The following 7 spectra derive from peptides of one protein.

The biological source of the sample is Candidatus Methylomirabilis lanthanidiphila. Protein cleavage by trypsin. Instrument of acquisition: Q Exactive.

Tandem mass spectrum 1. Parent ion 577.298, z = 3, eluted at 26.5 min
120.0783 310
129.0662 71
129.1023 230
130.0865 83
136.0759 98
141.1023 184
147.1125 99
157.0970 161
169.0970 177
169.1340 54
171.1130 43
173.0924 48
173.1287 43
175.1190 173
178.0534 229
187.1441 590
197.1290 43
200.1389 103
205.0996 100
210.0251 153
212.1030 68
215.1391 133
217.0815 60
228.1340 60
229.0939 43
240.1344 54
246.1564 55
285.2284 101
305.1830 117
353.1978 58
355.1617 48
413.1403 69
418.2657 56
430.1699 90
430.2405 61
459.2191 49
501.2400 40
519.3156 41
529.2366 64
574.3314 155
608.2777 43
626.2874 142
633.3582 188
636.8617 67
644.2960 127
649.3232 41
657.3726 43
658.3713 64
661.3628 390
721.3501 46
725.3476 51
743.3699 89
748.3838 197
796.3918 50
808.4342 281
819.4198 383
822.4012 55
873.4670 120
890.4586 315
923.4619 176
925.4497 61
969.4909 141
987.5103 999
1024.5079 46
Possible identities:
1) TLSGGGGNVPAADNTLGTK	99%
Peak annotations: 129.1023 y1-H2O; 130.0865 y1-NH3; 141.1023 internal PA-CO; 147.1125 y1; 169.0970 internal PA; 171.1130 internal LG; 187.1441 a2; 197.1290 b2-H2O; 215.1391 b2; 229.0939 internal GGN; 240.1344 internal PAA; 305.1830 y3; 355.1617 internal PAAD; 418.2657 y4; 519.3156 y5; 626.2874 b8-H2O; 633.3582 y6; 644.2960 b8; 649.3232 y14-NH3++; 743.3699 b9; 748.3838 y7; 819.4198 y8; 822.4012 b10-H2O; 890.4586 y9; 969.4909 y10-H2O; 987.5103 y10

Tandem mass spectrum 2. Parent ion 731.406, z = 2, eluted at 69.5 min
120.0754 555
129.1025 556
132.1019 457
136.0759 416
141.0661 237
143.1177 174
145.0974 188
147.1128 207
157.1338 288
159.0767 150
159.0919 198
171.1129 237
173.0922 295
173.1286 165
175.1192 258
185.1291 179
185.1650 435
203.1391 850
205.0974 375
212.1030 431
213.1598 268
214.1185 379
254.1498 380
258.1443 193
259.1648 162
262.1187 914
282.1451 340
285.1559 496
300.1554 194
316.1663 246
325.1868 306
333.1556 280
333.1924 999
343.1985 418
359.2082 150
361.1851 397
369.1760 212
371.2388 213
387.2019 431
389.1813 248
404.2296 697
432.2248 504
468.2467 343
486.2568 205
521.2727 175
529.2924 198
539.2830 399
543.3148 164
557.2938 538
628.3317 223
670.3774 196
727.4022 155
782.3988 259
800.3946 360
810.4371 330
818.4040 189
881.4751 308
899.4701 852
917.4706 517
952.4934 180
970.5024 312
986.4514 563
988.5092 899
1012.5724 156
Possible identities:
1) FGGVAPTTSVALGTAL	99%
Peak annotations: 132.1019 y1; 185.1291 y2-H2O; 203.1391 y2; 205.0974 b2; 214.1185 internal GGV; 258.1443 internal SVA; 262.1187 b3; 282.1451 internal PTT-H2O; 285.1559 internal GGVA; 300.1554 internal PTT; 325.1868 internal GVAP; 333.1924 a4; 343.1985 y4-H2O; 361.1851 b4; 404.2296 a5; 432.2248 b5; 486.2568 internal PTTSV; 557.2938 internal PTTSVA; 800.3946 b9-H2O; 818.4040 b9; 899.4701 b10-H2O; 917.4706 b10; 970.5024 b11-H2O; 988.5092 b11; 1012.5724 y11-H2O

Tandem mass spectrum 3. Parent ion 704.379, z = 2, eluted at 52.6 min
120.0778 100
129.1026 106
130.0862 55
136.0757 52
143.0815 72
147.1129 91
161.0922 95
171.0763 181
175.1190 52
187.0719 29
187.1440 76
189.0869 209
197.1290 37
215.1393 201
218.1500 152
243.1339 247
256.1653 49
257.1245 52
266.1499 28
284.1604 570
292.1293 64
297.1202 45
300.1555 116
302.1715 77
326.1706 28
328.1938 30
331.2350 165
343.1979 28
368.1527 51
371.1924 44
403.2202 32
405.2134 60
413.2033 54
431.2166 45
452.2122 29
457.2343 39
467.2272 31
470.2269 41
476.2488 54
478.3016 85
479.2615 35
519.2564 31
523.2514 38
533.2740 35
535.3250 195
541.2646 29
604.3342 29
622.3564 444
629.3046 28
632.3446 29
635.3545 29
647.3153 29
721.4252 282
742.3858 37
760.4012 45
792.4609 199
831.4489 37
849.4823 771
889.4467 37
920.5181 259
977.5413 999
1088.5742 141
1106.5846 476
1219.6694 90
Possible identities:
1) STLEGAGAVSGFLAK	99%
Peak annotations: 129.1026 y1-H2O; 130.0862 y1-NH3; 147.1129 y1; 161.0922 a2; 171.0763 b2-H2O; 187.0719 internal EG; 187.1440 internal TL-CO; 189.0869 b2; 197.1290 internal TL-H2O; 215.1393 internal TL; 218.1500 y2; 243.1339 internal LE; 257.1245 internal GAGA; 284.1604 b3-H2O; 292.1293 internal SGF; 300.1555 internal LEG; 302.1715 b3; 331.2350 y3; 371.1924 internal LEGA; 403.2202 a4; 405.2134 internal SGFL; 413.2033 b4-H2O; 431.2166 b4; 470.2269 b5-H2O; 478.3016 y4; 535.3250 y5; 541.2646 b6-H2O; 622.3564 y6; 721.4252 y7; 792.4609 y8; 849.4823 y9; 920.5181 y10; 977.5413 y11; 1088.5742 y12-H2O; 1106.5846 y12; 1219.6694 y13

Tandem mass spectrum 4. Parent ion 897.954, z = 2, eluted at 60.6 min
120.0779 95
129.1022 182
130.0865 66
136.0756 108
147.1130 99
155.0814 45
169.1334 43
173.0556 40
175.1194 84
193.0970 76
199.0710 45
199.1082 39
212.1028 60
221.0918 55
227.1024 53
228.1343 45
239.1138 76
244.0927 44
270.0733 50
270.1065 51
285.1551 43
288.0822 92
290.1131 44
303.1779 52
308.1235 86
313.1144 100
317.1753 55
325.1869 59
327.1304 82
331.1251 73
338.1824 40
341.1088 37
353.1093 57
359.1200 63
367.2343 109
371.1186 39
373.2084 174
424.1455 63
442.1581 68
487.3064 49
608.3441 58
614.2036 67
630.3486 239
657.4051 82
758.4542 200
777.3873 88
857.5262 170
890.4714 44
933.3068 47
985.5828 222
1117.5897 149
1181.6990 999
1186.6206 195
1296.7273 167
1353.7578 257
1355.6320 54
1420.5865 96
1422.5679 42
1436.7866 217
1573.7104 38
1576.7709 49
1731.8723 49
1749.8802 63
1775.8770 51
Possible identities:
1) DDGAT[-18.0106]GDPVQVTGLALGAR	90%
Peak annotations: 155.0814 internal AT[-18.0106]; 173.0556 internal DG; 175.1194 y1; 212.1028 internal GAT[-18.0106]; 228.1343 internal VQ; 244.0927 internal DGA; 270.0733 b3-H2O; 270.1065 internal GDP; 288.0822 b3; 303.1779 y3; 325.1869 internal PVQ; 327.1304 internal DGAT[-18.0106]; 331.1251 a4; 341.1088 b4-H2O; 359.1200 b4; 424.1455 b5-H2O; 442.1581 b5; 614.2036 b7; 657.4051 y7; 758.4542 y8; 857.5262 y9; 985.5828 y10; 1181.6990 y12; 1296.7273 y13; 1353.7578 y14; 1436.7866 y15

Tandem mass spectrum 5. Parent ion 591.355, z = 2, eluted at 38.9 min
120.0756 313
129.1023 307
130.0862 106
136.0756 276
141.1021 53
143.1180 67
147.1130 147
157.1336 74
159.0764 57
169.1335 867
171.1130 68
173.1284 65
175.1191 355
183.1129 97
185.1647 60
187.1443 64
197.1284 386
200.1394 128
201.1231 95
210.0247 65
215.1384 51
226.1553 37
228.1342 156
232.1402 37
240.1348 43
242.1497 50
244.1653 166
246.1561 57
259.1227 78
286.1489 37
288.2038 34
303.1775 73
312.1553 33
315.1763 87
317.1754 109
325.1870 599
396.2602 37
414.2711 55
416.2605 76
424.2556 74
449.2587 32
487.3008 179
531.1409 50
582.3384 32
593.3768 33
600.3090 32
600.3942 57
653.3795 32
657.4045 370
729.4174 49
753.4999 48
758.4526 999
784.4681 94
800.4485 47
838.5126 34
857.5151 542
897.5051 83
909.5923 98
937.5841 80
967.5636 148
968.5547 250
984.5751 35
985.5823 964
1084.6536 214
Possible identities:
1) PVQVTGLALGAR	99%
Peak annotations: 143.1180 internal GL-CO; 159.0764 internal TG; 169.1335 a2; 171.1130 internal GL; 173.1284 internal VT-CO; 175.1191 y1; 183.1129 internal VT-H2O; 197.1284 b2; 200.1394 internal VQ-CO; 201.1231 internal VT; 228.1342 internal VQ; 242.1497 internal GLA; 246.1561 y2; 286.1489 y3-NH3; 303.1775 y3; 325.1870 b3; 396.2602 a4; 416.2605 y4; 424.2556 b4; 487.3008 y5; 657.4045 y7; 758.4526 y8; 857.5151 y9; 967.5636 y10-H2O; 968.5547 y10-NH3; 985.5823 y10; 1084.6536 y11

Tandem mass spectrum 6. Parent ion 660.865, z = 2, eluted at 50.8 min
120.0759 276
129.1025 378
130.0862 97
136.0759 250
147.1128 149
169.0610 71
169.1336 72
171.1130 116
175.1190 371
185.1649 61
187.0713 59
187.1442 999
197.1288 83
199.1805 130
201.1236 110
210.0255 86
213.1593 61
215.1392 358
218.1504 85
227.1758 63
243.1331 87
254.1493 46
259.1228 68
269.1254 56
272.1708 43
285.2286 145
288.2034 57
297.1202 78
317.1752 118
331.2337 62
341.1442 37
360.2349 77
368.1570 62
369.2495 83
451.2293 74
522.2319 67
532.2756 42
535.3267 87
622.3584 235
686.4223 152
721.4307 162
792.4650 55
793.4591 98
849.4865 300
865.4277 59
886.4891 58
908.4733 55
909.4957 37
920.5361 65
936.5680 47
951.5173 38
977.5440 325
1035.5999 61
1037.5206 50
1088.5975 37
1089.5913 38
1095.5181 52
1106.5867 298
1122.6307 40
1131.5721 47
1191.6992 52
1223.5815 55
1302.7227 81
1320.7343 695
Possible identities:
1) TLEGAGAVSGFLAK	99%
Peak annotations: 129.1025 y1-H2O; 130.0862 y1-NH3; 147.1128 y1; 169.0610 internal EG-H2O; 171.1130 internal AV; 187.0713 internal EG; 187.1442 a2; 197.1288 b2-H2O; 201.1236 y2-NH3; 215.1392 b2; 218.1504 y2; 243.1331 internal LE; 331.2337 y3; 535.3267 y5; 622.3584 y6; 721.4307 y7; 792.4650 y8; 849.4865 y9; 977.5440 y11; 1106.5867 y12

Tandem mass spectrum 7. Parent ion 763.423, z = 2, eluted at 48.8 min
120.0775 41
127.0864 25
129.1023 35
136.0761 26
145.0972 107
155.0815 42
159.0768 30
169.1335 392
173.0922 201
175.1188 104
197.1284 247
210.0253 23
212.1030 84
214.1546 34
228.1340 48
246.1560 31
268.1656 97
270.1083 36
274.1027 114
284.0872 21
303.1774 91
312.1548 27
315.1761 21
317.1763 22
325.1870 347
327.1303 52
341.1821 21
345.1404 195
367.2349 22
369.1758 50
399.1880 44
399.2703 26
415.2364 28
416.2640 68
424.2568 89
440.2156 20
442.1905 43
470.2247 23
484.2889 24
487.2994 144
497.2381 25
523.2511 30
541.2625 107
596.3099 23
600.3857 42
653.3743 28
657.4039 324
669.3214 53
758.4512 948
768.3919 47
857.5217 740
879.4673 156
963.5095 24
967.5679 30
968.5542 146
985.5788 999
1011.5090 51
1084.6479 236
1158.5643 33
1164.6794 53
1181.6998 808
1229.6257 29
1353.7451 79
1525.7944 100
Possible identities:
1) ATGDPVQVTGLALGAR	99%
Peak annotations: 145.0972 a2; 155.0815 b2-H2O; 159.0768 internal TG; 169.1335 internal PV-CO; 173.0922 b2; 175.1188 y1; 197.1284 internal PV; 212.1030 b3-H2O; 228.1340 internal VQ; 246.1560 y2; 270.1083 internal GDP; 274.1027 internal TGD; 303.1774 y3; 312.1548 internal DPV; 325.1870 internal PVQ; 327.1303 b4-H2O; 345.1404 b4; 369.1758 internal GDPV; 416.2640 y4; 424.2568 internal PVQV; 440.2156 internal DPVQ; 442.1905 b5; 484.2889 y10-H2O++; 487.2994 y5; 523.2511 b6-H2O; 541.2625 b6; 600.3857 y6; 657.4039 y7; 669.3214 b7; 758.4512 y8; 768.3919 b8; 857.5217 y9; 967.5679 y10-H2O; 968.5542 y10-NH3; 985.5788 y10; 1084.6479 y11; 1164.6794 y12-NH3; 1181.6998 y12; 1353.7451 y14

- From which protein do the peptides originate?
  IPTL-CTERM protein sorting domain-containing protein (MELA_00855, A0A564ZIL9).

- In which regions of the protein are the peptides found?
  DDGATGDPVQVTGLALGAR (54-72), ATGDPVQVTGLALGAR (57-72), PVQVTGLALGAR (61-72), TLSGGGGNVPAADNTLGTK (153-171), FGGVAPTTSVALGTAL (174-189), STLEGAGAVSGFLAK (221-235), TLEGAGAVSGFLAK (222-235).

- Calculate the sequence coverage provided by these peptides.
  69/316 residues (22%).